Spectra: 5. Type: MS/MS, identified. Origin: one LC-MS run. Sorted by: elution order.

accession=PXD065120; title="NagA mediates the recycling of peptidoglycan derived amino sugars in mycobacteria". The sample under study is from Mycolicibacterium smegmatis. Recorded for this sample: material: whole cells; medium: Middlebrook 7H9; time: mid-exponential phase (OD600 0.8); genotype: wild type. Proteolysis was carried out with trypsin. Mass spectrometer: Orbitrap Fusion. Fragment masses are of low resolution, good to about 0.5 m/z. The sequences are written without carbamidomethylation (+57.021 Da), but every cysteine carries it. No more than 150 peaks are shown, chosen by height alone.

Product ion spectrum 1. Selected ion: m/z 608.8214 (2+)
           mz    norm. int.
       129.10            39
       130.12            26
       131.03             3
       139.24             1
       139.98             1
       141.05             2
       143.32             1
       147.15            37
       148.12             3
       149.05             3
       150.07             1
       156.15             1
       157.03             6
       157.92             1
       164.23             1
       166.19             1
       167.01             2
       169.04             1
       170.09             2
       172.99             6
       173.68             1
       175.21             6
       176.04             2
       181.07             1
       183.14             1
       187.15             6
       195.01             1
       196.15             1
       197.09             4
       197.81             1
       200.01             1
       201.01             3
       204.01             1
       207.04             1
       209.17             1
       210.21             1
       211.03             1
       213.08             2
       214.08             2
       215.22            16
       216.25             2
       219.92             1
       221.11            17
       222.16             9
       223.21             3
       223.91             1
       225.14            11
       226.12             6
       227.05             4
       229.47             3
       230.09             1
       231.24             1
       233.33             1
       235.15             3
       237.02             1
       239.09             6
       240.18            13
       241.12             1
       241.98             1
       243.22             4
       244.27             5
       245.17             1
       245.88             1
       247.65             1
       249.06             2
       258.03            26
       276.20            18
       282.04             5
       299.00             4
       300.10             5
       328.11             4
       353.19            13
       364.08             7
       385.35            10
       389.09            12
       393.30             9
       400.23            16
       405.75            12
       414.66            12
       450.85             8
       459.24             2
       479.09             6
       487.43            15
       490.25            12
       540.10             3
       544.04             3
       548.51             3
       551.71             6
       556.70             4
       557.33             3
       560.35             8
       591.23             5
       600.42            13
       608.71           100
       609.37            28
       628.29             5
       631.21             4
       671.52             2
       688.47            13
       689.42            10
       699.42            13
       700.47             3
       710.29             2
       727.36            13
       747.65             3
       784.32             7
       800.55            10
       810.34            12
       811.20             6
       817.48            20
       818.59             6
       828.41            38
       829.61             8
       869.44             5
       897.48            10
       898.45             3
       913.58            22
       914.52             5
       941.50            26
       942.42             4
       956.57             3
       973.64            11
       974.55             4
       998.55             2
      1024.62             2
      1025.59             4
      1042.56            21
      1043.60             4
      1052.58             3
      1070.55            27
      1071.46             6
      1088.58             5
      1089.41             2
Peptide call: NERPMVTLEK (prob. 0.99)
Annotated peaks: y1-H2O at 129.10, y1 at 147.15, y2 at 276.20, b3 at 400.23, y8^2+ at 487.43, y4 at 490.25, b5 at 628.29, b6-NH3 at 710.29, b6 at 727.36, y7 at 817.48, y7 iso1 at 818.59, b7 at 828.41, b7 iso1 at 829.61, b8 at 941.50, b8 iso1 at 942.42, y8-NH3 at 956.57, y8 at 973.64, y8 iso1 at 974.55, b9-H2O at 1052.58, b9 at 1070.55, b9 iso1 at 1071.46

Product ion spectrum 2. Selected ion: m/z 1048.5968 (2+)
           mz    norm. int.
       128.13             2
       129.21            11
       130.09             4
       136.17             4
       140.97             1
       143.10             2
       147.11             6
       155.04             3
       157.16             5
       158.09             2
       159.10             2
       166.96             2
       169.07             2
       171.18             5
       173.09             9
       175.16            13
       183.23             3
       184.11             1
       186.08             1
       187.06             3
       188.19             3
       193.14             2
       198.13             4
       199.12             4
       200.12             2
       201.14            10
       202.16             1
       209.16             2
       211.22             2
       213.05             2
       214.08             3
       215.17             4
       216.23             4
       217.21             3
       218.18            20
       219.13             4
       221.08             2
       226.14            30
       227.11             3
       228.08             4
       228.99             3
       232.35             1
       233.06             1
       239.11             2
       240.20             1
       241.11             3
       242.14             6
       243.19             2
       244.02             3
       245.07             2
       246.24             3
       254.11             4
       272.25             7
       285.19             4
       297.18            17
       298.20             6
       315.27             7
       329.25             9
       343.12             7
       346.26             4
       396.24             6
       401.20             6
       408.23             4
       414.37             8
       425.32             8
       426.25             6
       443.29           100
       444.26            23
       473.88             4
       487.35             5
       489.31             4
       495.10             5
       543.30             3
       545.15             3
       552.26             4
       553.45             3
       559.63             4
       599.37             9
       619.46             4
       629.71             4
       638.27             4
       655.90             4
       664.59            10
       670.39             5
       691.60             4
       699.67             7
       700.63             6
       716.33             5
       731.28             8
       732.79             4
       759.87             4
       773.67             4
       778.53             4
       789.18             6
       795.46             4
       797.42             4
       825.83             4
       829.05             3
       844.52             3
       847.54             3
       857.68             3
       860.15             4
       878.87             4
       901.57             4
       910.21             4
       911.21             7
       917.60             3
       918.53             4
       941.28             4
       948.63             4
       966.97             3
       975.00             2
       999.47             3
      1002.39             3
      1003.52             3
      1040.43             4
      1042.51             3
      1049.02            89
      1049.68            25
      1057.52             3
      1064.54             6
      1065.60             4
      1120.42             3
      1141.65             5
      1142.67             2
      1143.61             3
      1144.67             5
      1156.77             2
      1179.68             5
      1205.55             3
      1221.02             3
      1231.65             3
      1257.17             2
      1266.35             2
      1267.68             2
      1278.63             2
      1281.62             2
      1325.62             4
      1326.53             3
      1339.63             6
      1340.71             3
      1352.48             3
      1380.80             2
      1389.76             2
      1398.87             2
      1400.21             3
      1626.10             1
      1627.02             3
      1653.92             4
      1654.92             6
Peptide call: TVAAAVFTRPEIAAVGVPQAK (prob. 0.99)
Annotated peaks: y1-H2O at 129.21, y1 at 147.11, a2 at 173.09, b2-H2O at 183.23, b2 at 201.14, y2 at 218.18, b3-H2O at 254.11, b3 at 272.25, a4 at 315.27, y3-NH3 at 329.25, y3 at 346.26, b5-H2O at 396.24, b5 at 414.37, y4-H2O at 425.32, y4 at 443.29, y4 iso1 at 444.26, y6 at 599.37, b13^2+ at 664.59, b9 at 917.60, b11 at 1143.61, y12 at 1179.68, b14-H2O at 1380.80, b14 at 1398.87, b17 at 1653.92

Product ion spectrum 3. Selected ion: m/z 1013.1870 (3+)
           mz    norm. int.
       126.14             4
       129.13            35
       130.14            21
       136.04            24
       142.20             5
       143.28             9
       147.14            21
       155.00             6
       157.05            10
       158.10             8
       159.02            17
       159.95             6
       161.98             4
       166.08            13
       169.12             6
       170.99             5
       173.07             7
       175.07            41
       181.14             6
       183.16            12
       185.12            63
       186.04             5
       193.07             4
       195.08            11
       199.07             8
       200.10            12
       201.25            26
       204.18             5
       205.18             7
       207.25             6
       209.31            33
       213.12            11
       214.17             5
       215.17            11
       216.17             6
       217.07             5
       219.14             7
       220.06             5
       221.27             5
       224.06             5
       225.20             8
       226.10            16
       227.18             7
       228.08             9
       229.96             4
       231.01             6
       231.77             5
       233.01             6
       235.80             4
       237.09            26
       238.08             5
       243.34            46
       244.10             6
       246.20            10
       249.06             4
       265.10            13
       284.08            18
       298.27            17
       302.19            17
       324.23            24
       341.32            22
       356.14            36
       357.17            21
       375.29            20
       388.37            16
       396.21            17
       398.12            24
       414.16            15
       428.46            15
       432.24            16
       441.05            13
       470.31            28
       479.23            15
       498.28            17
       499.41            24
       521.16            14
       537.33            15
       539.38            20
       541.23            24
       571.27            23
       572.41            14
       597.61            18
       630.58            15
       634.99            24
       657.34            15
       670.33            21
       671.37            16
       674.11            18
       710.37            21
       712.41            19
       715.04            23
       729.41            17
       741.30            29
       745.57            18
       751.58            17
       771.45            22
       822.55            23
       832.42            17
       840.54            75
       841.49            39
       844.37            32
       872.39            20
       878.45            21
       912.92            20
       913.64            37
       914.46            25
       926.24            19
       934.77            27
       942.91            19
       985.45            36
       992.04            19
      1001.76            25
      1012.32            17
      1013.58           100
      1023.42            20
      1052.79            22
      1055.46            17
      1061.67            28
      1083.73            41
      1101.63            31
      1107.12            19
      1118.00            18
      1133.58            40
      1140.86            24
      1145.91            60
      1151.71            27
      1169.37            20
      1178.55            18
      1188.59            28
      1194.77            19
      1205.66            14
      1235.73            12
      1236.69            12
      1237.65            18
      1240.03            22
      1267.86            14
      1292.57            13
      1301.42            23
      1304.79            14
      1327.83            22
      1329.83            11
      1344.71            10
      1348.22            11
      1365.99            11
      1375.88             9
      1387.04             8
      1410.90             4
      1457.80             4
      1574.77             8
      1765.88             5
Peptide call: HVHWNVVGPNFIGVHEM(ox)IDPQVELVR (prob. 0.90)
Annotated peaks: y1-H2O at 157.05, imm. W at 159.02, y1 at 175.07, b2-H2O at 219.14, b2 at 237.09, b3-H2O at 356.14, y4-H2O at 498.28, b5-NH3 or b17^3+ at 657.34, b5 at 674.11, b13^2+ at 729.41, y12^2+ at 741.30, y7 at 840.54, y7 iso1 at 841.49, b7 at 872.39, y24^3+ at 934.77, b17^2+ at 985.45, y18^2+ at 1055.46, y19^2+ at 1083.73, y20^2+ at 1133.58, y22^2+ at 1240.03, y11 at 1344.71, b13 at 1457.80

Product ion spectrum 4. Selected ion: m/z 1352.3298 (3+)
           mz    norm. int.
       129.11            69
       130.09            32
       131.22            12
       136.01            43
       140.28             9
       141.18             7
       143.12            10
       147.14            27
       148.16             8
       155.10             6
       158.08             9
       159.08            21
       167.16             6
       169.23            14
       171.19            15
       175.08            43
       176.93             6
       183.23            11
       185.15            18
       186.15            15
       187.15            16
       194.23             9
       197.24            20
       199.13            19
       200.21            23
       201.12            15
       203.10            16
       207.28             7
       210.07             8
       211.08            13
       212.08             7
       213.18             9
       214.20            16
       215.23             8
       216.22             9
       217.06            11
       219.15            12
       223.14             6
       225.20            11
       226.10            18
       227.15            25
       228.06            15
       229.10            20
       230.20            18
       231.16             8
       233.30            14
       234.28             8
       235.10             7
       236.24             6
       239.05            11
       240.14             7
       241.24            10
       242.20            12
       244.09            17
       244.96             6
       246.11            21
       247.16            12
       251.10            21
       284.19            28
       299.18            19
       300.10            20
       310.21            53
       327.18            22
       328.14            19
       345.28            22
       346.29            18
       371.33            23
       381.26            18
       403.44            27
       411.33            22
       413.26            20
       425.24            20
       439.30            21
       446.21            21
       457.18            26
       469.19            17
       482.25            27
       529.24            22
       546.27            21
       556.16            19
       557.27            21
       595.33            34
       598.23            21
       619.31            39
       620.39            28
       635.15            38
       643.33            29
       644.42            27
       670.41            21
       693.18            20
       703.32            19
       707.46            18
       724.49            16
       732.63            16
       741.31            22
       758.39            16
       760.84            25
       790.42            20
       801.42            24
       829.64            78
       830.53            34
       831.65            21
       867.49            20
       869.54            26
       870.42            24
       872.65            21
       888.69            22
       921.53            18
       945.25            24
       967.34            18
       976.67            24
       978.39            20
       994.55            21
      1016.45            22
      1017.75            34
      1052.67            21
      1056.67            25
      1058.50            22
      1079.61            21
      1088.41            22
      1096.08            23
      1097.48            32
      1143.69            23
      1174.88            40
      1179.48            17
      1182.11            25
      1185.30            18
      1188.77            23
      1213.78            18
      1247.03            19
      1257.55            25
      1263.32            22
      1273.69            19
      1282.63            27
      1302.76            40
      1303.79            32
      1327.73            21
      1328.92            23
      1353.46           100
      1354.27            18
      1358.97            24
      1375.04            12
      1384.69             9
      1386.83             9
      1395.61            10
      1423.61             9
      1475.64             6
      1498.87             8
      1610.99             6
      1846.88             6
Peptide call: VRAEYPLPETEVINYEVVTDKPWSGFNYYLGDYK (prob. 0.90)
Annotated peaks: imm. Y at 136.01, y1 at 147.14, imm. W at 159.08, y3^2+ at 213.18, a3 at 299.18, y2 at 310.21, b3 at 327.18, y3 at 425.24, b4-NH3 at 439.30, y4 at 482.25, y5 at 595.33, b5 at 619.31, b11^2+ at 643.33, b12^2+ at 693.18, y6 at 758.39, y14^2+ at 869.54, y7 at 921.53, b22-H2O^2+ at 1263.32, b12 at 1384.69

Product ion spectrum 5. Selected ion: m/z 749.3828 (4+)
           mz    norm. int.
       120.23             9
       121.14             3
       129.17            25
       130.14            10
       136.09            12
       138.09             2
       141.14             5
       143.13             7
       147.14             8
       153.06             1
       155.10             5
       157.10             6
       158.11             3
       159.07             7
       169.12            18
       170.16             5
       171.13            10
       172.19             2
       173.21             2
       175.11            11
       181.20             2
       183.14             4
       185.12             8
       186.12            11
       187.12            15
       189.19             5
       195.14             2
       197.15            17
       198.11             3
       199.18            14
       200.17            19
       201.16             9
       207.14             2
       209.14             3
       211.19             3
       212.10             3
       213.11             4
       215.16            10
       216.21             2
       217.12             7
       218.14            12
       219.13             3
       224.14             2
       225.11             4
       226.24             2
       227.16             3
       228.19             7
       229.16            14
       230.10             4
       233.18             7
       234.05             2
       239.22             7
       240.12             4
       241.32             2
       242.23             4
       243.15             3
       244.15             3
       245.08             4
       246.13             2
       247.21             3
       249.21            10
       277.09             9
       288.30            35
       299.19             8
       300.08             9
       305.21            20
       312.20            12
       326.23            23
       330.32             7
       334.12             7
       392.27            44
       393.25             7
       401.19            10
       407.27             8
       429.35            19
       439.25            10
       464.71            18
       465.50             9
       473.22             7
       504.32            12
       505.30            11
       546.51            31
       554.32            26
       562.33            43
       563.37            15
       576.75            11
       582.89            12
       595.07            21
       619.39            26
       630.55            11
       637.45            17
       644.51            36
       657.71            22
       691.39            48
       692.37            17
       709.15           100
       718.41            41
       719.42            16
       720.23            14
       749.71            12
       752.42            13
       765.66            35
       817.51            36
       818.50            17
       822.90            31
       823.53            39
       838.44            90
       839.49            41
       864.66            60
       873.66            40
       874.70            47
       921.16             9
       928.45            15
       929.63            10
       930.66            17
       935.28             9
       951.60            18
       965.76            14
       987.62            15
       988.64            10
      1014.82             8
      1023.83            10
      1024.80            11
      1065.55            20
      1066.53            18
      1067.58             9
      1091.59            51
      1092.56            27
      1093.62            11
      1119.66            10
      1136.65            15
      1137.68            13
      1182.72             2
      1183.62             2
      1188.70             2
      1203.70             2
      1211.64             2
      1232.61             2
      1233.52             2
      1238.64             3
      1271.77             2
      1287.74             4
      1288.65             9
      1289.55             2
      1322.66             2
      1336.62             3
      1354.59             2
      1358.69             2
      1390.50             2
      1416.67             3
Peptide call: KYDLAEHAYPVELDTLANLFEGISSAK (prob. 0.99)
Annotated peaks: imm. F at 120.23, y1-H2O at 129.17, imm. Y at 136.09, y1 at 147.14, y2-H2O at 200.17, y2 at 218.14, y3 at 305.21, y4 at 392.27, y4 iso1 at 393.25, b3 at 407.27, b7^2+ at 429.35, b8^2+ at 464.71, y5 at 505.30, b9^2+ at 546.51, y6 at 562.33, b10^2+ at 595.07, b11^2+ at 644.51, y7 at 691.39, y7 iso1 at 692.37, b12^2+ at 709.15, b13^2+ at 765.66, b14^2+ at 822.90, y8 at 838.44, y8 iso1 at 839.49, b15-H2O^2+ at 864.66, b15^2+ at 873.66, b8 at 928.45, b8 iso1 at 929.63, y9 at 951.60, b17^2+ at 965.76, y10 at 1065.55, b9 at 1091.59, b9 iso1 at 1092.56, y11 at 1136.65, y11 iso1 at 1137.68, b10 at 1188.70, b11 at 1287.74, b12 at 1416.67